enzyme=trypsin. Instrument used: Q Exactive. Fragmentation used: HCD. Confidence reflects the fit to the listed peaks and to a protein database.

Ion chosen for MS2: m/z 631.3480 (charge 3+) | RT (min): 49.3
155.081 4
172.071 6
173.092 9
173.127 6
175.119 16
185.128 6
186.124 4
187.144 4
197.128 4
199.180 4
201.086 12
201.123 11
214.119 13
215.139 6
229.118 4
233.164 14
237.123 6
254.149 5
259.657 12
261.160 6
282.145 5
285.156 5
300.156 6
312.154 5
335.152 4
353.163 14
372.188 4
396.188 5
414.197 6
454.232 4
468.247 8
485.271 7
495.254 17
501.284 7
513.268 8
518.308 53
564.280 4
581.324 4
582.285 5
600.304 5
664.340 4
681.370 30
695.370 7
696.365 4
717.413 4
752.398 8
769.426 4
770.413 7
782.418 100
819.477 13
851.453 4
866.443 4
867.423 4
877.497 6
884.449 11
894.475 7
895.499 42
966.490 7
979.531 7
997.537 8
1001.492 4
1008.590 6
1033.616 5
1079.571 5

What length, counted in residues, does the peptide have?
Residue count: 17.

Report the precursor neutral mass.
1891.022 Da, obtained as 3 × (m/z − 1.00728).

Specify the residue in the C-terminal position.
Arginine, written R.

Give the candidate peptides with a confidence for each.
{"EAVNVSLGNLLTYPFVR": "99%"}

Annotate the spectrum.
175.12 is y1, 518.31 is y4, 259.66 is y4++, 681.37 is y5, 782.42 is y6, 895.50 is y7, 1008.59 is y8, 201.09 is b2, 300.16 is b3, 414.20 is b4, 513.27 is b5, 600.30 is b6, 770.41 is b8, 884.45 is b9, 997.54 is b10, 501.28 is y4-NH3, 664.34 is y5-NH3, 877.50 is y7-H2O, 581.32 is y10-H2O++, 282.15 is b3-H2O, 396.19 is b4-H2O, 495.25 is b5-H2O, 582.29 is b6-H2O, 695.37 is b7-H2O, 696.37 is b7-NH3, 752.40 is b8-H2O, 866.44 is b9-H2O, 867.42 is b9-NH3, 979.53 is b10-H2O, 173.09 is a2, 485.27 is a5, 172.07 is int(GN), 173.13 is int(SL-CO), 186.12 is int(VN-CO), 187.14 is int(LT-CO), 197.13 is int(LT-H2O), 201.12 is int(SL), 214.12 is int(VN), 215.14 is int(LT), 285.16 is int(AVN), 372.19 is int(SLGN)

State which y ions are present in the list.
y1, y4, y5, y6, y7 and y8.

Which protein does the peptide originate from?
Carbonic anhydrase, chloroplastic (P27141, Nicotiana tabacum), residues 268 to 284 (other genes whose proteins hold it: 6).